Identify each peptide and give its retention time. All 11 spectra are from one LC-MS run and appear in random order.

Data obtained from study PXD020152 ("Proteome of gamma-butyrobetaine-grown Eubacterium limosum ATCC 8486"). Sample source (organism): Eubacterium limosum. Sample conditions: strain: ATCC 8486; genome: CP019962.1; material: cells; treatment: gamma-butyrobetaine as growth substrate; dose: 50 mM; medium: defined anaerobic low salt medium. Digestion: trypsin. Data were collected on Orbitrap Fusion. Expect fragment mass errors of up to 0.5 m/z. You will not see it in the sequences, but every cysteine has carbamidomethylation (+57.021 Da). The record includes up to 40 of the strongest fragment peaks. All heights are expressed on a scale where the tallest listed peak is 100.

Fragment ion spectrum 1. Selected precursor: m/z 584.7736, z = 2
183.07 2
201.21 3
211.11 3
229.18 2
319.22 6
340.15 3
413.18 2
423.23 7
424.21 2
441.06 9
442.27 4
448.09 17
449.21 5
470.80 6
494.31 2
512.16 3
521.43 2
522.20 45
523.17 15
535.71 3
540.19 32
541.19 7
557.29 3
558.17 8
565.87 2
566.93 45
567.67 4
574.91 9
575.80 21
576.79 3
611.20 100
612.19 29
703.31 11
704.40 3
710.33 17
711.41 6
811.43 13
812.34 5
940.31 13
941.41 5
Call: EVETVYEDGK
Probability correct: 0.99
Fragment ions: 319.22: y3+, 448.09: y4+, 611.20: y5+, 710.33: y6+, 811.43: y7+, 940.31: y8+, 470.80: y8++, 229.18: b2+, 558.17: b5+, 211.11: b2-H2O+, 340.15: b3-H2O+, 441.06: b4-H2O+, 540.19: b5-H2O+, 703.31: b6-H2O+, 201.21: a2+, 575.80: precursor-H2O++, 449.21: y4+ isotope, 541.19: b5-H2O+ isotope, 612.19: y5+ isotope, 704.40: b6-H2O+ isotope, 711.41: y6+ isotope, 812.34: y7+ isotope, 941.41: y8+ isotope
Eluted at 22.3 min

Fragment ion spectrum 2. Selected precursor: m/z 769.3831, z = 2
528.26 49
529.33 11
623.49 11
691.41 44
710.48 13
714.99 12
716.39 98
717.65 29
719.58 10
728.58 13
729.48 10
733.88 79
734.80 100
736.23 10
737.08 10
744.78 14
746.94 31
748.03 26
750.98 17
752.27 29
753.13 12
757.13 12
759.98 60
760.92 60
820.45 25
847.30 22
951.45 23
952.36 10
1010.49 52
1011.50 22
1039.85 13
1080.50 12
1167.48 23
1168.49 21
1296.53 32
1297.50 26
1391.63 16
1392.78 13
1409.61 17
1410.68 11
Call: KIESEMEYPGNIK
Probability correct: 0.99
Fragment ions: 528.26: y5+, 691.41: y6+, 820.45: y7+, 951.45: y8+, 1080.50: y9+, 1167.48: y10+, 1296.53: y11+, 1409.61: y12+, 847.30: b7+, 1010.49: b8+, 1391.63: b12+, 759.98: precursor-H2O++, 529.33: y5+ isotope, 952.36: y8+ isotope, 1011.50: b8+ isotope, 1168.49: y10+ isotope, 1297.50: y11+ isotope, 1392.78: b12+ isotope, 1410.68: y12+ isotope
Eluted at 24.9 min

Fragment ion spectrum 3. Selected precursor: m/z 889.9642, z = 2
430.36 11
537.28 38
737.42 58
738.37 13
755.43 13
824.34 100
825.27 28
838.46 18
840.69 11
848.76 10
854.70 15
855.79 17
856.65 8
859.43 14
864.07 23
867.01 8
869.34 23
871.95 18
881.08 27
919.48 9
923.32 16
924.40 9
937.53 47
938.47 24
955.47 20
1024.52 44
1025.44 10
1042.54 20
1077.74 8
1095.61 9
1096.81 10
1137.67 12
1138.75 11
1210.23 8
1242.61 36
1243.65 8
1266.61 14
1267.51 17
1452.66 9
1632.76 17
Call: NIVSVEITVSAEDFQK
Probability correct: 0.99
Fragment ions: 537.28: y4+, 824.34: y7+, 923.32: y8+, 1024.52: y9+, 1137.67: y10+, 1266.61: y11+, 1452.66: y13+, 755.43: b7+, 955.47: b9+, 1042.54: b10+, 1242.61: b12+, 1632.76: b15+, 838.46: b8-H2O+, 937.53: b9-H2O+, 1095.61: b11-H2O+, 737.42: y6+ or b7-H2O+, 881.08: precursor-H2O++, 825.27: y7+ isotope, 924.40: y8+ isotope, 1025.44: y9+ isotope, 1138.75: y10+ isotope, 1243.65: b12+ isotope
Eluted at 18.8 min

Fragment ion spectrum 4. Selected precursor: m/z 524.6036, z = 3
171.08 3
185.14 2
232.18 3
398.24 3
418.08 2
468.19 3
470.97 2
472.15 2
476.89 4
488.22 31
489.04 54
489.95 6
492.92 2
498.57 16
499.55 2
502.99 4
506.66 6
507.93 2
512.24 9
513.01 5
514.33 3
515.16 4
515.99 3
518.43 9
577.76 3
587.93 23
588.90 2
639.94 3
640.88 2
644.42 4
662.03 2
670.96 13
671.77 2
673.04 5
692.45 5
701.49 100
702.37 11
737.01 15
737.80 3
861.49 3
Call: VAGGLFNTHSAVADGR
Probability correct: 0.98
Fragment ions: 232.18: y2+, 418.08: y4+, 514.33: y10++, 587.93: y11++, 644.42: y12++, 673.04: y13++, 701.49: y14++, 737.01: y15++, 171.08: b2+, 398.24: b5+, 577.76: b12++, 670.96: b14++
Eluted at 25.5 min

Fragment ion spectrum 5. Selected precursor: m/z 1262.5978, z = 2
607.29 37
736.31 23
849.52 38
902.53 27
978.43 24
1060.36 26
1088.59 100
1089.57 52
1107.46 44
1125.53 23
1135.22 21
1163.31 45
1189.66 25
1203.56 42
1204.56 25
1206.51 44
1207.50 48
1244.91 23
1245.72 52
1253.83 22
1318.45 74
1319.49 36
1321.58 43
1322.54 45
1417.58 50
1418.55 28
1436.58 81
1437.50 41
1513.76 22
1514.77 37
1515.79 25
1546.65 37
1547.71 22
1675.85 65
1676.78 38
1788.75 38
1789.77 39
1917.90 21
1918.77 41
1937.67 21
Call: AQGHNVEIEEVDDGEWEVVIEK
Probability correct: 0.99
Fragment ions: 902.53: y7+, 1088.59: y9+, 1203.56: y10+, 1318.45: y11+, 1417.58: y12+, 1546.65: y13+, 1675.85: y14+, 1788.75: y15+, 1917.90: y16+, 1163.31: y20++, 607.29: b6+, 736.31: b7+, 849.52: b8+, 978.43: b9+, 1107.46: b10+, 1206.51: b11+, 1321.58: b12+, 1436.58: b13+, 1937.67: b17+, 1189.66: b21++, 1253.83: precursor-H2O++, 1089.57: y9+ isotope, 1204.56: y10+ isotope, 1319.49: y11+ isotope, 1437.50: b13+ isotope, 1547.71: y13+ isotope, 1676.78: y14+ isotope, 1789.77: y15+ isotope
Eluted at 32.2 min

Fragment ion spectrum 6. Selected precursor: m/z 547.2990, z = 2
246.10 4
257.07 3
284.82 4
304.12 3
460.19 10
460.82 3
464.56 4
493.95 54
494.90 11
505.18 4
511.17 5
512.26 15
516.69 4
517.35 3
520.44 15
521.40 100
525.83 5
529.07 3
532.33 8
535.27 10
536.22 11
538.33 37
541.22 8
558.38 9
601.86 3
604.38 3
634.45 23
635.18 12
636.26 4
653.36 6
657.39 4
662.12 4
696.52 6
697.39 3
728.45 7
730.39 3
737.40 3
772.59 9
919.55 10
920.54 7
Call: SSFDVQALVK
Probability correct: 0.99
Fragment ions: 246.10: y2+, 558.38: y5+, 657.39: y6+, 772.59: y7+, 919.55: y8+, 460.19: y8++, 536.22: b5+, 304.12: b3-H2O+, 538.33: precursor-H2O++, 920.54: y8+ isotope
Eluted at 30.1 min

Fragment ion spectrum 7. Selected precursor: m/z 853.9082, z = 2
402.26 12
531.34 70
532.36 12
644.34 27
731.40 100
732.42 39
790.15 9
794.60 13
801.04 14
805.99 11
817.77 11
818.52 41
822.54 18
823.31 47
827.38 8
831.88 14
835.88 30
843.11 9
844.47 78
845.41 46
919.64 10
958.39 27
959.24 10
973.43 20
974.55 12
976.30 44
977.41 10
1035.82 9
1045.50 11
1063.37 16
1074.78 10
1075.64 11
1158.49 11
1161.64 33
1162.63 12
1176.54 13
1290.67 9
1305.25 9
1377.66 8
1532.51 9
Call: AEESESTEISIENIR
Probability correct: 0.99
Fragment ions: 402.26: y3+, 531.34: y4+, 644.34: y5+, 731.40: y6+, 844.47: y7+, 973.43: y8+, 1161.64: y10+, 1290.67: y11+, 1377.66: y12+, 818.52: y14++, 976.30: b9+, 1063.37: b10+, 1176.54: b11+, 827.38: y7-NH3+, 958.39: b9-H2O+, 1045.50: b10-H2O+, 1158.49: b11-H2O+, 532.36: y4+ isotope, 732.42: y6+ isotope, 959.24: b9-H2O+ isotope, 974.55: y8+ isotope, 977.41: b9+ isotope, 1162.63: y10+ isotope
Eluted at 28.5 min

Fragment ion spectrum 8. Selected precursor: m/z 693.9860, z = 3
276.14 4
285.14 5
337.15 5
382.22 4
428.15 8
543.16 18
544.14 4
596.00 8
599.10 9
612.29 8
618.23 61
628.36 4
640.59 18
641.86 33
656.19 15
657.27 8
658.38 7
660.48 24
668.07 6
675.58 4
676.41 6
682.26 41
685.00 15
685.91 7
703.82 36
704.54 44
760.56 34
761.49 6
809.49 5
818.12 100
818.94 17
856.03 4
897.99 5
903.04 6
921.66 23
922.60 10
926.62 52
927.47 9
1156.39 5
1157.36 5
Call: EVGCDLSENTIVDEKDEK
Probability correct: 0.99
Fragment ions: 276.14: y2+, 382.22: y6++, 596.00: y10++, 660.48: y11++, 703.82: y12++, 760.56: y13++, 818.12: y14++, 897.99: y15++, 599.10: y15+++, 926.62: y16++, 618.23: y16+++, 903.04: b16++, 428.15: b4-H2O+, 543.16: b5-H2O+, 656.19: b6-H2O+, 612.29: y16-H2O+++ or y16-NH3+++, 544.14: b5-H2O+ isotope, 657.27: b6-H2O+ isotope
Eluted at 25.3 min

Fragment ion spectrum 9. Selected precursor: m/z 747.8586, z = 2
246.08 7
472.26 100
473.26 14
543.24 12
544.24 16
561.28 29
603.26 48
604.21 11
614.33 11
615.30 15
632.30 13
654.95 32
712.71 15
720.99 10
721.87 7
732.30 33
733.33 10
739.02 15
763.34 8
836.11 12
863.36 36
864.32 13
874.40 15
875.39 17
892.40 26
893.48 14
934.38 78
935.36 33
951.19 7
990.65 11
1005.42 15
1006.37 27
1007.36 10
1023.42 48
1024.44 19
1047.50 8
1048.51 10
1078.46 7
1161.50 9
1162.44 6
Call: SVFNIAMEMPEAR
Probability correct: 0.99
Fragment ions: 246.08: y2+, 472.26: y4+, 603.26: y5+, 732.30: y6+, 863.36: y7+, 934.38: y8+, 1047.50: y9+, 1161.50: y10+, 654.95: y11++, 561.28: b5+, 632.30: b6+, 763.34: b7+, 892.40: b8+, 1023.42: b9+, 543.24: b5-H2O+, 544.24: b5-NH3+, 614.33: b6-H2O+, 615.30: b6-NH3+, 874.40: b8-H2O+, 875.39: b8-NH3+, 1005.42: b9-H2O+, 1006.37: b9-NH3+, 739.02: precursor-H2O++, 473.26: y4+ isotope, 604.21: y5+ isotope, 733.33: y6+ isotope, 864.32: y7+ isotope, 893.48: b8+ isotope, 935.36: y8+ isotope, 1007.36: b9-NH3+ isotope, 1024.44: b9+ isotope, 1162.44: y10+ isotope
Eluted at 33.8 min

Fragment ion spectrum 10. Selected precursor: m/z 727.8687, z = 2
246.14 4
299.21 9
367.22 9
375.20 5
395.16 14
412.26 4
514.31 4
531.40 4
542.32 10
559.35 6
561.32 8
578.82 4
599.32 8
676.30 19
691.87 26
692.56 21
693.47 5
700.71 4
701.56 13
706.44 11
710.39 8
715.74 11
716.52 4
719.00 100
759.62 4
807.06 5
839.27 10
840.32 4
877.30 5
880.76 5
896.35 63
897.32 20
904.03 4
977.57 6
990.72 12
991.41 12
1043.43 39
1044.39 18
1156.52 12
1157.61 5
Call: QGLLFGYDSVEAR
Probability correct: 0.99
Fragment ions: 246.14: y2+, 375.20: y3+, 561.32: y5+, 676.30: y6+, 839.27: y7+, 896.35: y8+, 1043.43: y9+, 1156.52: y10+, 578.82: y10++, 299.21: b3+, 412.26: b4+, 559.35: b5+, 395.16: b4-NH3+, 542.32: b5-NH3+, 599.32: b6-NH3+, 877.30: b8-NH3+, 531.40: a5+, 719.00: precursor-H2O++, 840.32: y7+ isotope, 897.32: y8+ isotope, 1044.39: y9+ isotope, 1157.61: y10+ isotope
Eluted at 32.1 min

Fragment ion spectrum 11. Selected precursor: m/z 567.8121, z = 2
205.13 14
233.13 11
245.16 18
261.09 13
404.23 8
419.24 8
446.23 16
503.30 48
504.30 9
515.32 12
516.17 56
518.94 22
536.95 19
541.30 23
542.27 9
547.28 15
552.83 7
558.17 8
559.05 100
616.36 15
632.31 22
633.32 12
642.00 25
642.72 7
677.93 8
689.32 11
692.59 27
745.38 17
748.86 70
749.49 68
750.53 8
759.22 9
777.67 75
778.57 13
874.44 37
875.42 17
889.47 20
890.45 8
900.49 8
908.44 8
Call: LFEELGGTLR
Probability correct: 0.99
Fragment ions: 446.23: y4+, 503.30: y5+, 616.36: y6+, 745.38: y7+, 874.44: y8+, 261.09: b2+, 632.31: b5+, 689.32: b6+, 233.13: a2+, 559.05: precursor-H2O++, 504.30: y5+ isotope, 633.32: b5+ isotope, 875.42: y8+ isotope
Eluted at 30.7 min